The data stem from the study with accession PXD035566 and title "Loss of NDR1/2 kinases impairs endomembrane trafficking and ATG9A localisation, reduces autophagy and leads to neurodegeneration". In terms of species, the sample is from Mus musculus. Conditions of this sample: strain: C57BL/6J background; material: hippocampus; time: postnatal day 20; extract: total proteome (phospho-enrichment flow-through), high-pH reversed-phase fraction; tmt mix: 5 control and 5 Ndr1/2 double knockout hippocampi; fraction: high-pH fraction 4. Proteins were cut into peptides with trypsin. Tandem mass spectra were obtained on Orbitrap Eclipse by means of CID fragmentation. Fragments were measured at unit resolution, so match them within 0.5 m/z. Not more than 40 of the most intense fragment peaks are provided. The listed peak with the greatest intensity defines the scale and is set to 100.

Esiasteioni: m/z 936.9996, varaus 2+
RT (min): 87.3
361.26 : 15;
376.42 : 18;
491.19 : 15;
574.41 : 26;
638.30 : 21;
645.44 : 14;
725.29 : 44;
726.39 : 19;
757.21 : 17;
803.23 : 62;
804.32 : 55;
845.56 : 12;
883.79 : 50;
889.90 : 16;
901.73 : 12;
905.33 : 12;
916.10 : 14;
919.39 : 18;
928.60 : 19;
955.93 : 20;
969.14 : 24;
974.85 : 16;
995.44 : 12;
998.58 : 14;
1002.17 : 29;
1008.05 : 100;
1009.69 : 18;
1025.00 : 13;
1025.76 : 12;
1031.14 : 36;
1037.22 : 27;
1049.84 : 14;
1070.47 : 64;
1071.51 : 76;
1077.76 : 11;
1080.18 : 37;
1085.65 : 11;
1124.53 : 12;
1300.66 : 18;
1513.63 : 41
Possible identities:
1) [TMT6plex]-MPMVDPEAQAPTK[TMT6plex] (90%)
Molecular formula: C76[13C]8H139N17[15N]2O24S2
Calculated mass: 1871.9891 Da
Backbone bonds with an ion: 5 of 12
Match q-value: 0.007
Species: Mus musculus
Neutral mass: 1871.985 Da
Order not shown by the fragments: P2-D5, P6-Q9, P11-T12
Matched peaks: {"y1": 376.42, "y3": 574.41, "y4": 645.44, "y8": 1070.47, "y12++": 757.21, "b1": 361.26, "b5": 803.23}